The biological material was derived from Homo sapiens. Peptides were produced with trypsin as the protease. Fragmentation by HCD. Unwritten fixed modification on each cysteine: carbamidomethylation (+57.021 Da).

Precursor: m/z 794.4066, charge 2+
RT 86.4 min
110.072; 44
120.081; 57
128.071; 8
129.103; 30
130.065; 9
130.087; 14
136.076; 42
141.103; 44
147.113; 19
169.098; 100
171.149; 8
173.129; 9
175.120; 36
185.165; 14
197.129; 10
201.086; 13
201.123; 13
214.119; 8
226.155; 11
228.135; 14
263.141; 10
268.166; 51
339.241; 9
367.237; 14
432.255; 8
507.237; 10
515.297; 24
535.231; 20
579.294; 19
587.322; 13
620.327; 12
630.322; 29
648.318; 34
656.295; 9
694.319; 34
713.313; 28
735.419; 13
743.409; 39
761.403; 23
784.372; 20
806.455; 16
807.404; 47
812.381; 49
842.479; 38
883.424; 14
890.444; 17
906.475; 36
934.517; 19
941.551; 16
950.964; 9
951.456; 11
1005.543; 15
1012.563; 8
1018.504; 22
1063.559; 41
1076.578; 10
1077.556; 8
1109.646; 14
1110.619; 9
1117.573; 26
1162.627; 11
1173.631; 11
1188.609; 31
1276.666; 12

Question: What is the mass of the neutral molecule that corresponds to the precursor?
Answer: Result 1586.799 Da; calc: (m/z − 1.00728) × 2.

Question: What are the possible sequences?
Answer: EEGVPAVVIDM[+15.9949]SGLR
Chance of being right: 99%

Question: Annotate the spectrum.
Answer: 175.120 y1+, 432.255 y4+, 515.297 y5-CH4SO+, 579.294 y5+, 587.322 y11++, 630.322 y6-CH4SO+, 694.319 y6+, 743.409 y7-CH4SO+, 807.404 y7+, 842.479 y8-CH4SO+, 906.475 y8+, 1005.543 y9+, 1076.578 y10+, 1173.631 y11+

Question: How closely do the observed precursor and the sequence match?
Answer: The calculated m/z is 794.4060, so the error is +0.8 ppm.

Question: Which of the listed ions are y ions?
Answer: y1, y4, y5, y6, y7, y8, y9, y10 and y11.